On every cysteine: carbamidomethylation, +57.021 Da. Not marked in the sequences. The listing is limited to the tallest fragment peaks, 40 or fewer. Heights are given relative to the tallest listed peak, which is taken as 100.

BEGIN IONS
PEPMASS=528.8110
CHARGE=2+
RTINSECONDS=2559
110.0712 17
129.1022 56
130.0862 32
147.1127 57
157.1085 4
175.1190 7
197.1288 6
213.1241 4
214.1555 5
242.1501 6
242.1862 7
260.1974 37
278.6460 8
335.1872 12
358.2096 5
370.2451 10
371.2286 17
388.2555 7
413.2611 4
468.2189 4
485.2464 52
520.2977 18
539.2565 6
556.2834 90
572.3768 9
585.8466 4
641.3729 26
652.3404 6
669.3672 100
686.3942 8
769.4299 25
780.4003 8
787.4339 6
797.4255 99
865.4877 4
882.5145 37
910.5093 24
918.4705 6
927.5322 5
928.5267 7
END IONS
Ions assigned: 129.1022 [y1-H2O], 130.0862 [y1-NH3], 147.1127 [y1], 214.1555 [internal IQ-CO], 242.1501 [internal IQ], 242.1862 [y2-H2O], 260.1974 [y2], 278.6460 [b5++], 335.1872 [b6++], 370.2451 [y3-H2O], 371.2286 [y3-NH3], 388.2555 [y3], 468.2189 [b4-NH3], 485.2464 [b4], 520.2977 [precursor-NH3++], 539.2565 [b5-NH3], 556.2834 [b5], 572.3768 [y5], 641.3729 [a6], 652.3404 [b6-NH3], 669.3672 [b6], 769.4299 [a7], 780.4003 [b7-NH3], 797.4255 [b7], 882.5145 [a8], 910.5093 [b8]
Ranked matches:
#1 RVNDAIQLK, probability 99%
Formula: C45H81N15O14
Calculated monoisotopic mass: 1055.6087 Da
Explained intensity: 90%
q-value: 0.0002
Order not shown by the fragments: R1-D4

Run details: Proteolysis was carried out with trypsin. The spectra come from Orbitrap Exploris 480, and fragmentation was by HCD.